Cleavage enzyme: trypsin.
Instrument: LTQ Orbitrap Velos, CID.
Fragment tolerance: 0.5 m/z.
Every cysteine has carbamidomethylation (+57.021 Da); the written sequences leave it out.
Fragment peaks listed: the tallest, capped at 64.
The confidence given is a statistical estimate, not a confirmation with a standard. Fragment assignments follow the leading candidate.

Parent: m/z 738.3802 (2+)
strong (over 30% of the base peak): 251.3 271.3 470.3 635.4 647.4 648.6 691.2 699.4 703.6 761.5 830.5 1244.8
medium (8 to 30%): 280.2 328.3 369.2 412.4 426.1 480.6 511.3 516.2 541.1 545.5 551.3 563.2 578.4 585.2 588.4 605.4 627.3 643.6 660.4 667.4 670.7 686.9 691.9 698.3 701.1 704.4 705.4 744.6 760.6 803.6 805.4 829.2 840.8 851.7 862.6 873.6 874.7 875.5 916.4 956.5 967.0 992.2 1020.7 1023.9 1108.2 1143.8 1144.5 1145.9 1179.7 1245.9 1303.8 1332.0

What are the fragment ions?
- 369.2: b3
- 516.2: b4
- 585.2: b5-H2O
- 647.4: y6
- 698.3: b6-H2O
- 760.6: y7
- 873.6: y8
- 916.4: b8

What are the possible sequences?
[-17.0265]-QPCFSLISNLVSK (0.98)

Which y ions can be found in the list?
y6, y7 and y8.

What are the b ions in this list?
b3, b4 and b8.